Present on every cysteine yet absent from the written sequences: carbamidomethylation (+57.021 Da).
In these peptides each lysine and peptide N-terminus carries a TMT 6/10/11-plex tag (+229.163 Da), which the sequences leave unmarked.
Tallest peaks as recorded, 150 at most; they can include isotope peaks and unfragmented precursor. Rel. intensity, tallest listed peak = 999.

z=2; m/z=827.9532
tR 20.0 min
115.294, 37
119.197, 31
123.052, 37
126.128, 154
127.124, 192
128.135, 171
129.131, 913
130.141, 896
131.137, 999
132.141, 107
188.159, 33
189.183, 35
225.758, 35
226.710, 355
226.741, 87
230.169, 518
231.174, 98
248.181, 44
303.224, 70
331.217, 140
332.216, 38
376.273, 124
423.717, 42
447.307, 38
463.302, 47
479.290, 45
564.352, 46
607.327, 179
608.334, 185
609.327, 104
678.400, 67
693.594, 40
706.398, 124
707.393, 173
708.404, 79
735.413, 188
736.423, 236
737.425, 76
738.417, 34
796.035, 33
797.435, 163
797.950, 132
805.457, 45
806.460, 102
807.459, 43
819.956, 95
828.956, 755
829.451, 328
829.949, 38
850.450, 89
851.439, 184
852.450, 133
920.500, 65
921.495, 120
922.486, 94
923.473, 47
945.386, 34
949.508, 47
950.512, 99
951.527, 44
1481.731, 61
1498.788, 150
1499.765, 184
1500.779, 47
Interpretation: TFEVVN(deam)GNTSK
Match confidence: near certain
Lower-ranked matches: none close
Explained intensity: 53%
Bond coverage: 9 of 10
Precursor neutral mass: 1653.892 Da
Fragment ions: 131.137 -> tag reporter; 129.131 -> tag reporter; 130.141 -> tag reporter; 230.169 -> tag ion; 127.124 -> tag reporter; 735.413 -> y5; 607.327 -> b3; 128.135 -> tag reporter; 126.128 -> tag reporter; 331.217 -> b1; 376.273 -> y1; 706.398 -> b4; 132.141 -> tag reporter iso1; 231.174 -> tag ion iso1; 850.450 -> y6; 303.224 -> a1; 678.400 -> y4; 920.500 -> b6; 949.508 -> y7; 463.302 -> y2; 564.352 -> y3; 805.457 -> b5; 332.216 -> b1 iso1

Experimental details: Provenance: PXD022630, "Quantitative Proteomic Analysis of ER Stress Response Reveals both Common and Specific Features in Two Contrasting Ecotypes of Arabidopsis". The sample under study is from Arabidopsis thaliana. Sample details: material: whole seedlings. Enzyme used for proteolysis: trypsin. Acquired on Q Exactive with HCD.